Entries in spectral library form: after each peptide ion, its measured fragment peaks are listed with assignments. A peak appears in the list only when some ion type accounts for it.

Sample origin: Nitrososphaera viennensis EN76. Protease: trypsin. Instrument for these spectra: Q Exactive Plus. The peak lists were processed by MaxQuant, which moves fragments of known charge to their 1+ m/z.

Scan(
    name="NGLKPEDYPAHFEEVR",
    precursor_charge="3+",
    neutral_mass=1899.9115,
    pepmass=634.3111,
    mz=np.array([136.076, 144.077, 172.072, 175.119, 199.108, 227.101, 242.187, 257.161, 274.187, 285.157, 342.131, 403.232, 470.228, 492.750, 505.190, 532.274, 673.287, 679.340, 744.847, 754.373, 814.379, 816.398, 887.437, 917.436, 984.491, 1085.519, 1147.549, 1391.632]),
    intensity=np.array([40, 7, 65, 28, 5, 6, 6, 7, 60, 53, 45, 9, 5, 24, 11, 12, 4, 81, 42, 26, 4, 73, 39, 18, 100, 9, 45, 4]),
    ann=["imm. Y", "a2", "b2", "y1", "int. PE-CO", "int. PE", "int. LK", "a3", "y2", "b3", "int. PED", "y3", "int. KPED", "y8²⁺", "int. PEDY", "y4", "int. PEDYPA", "y5", "y12²⁺", "b7", "b14²⁺", "y6", "y7", "b8", "y8", "b10", "y9", "y11"]
)
How sure: very strong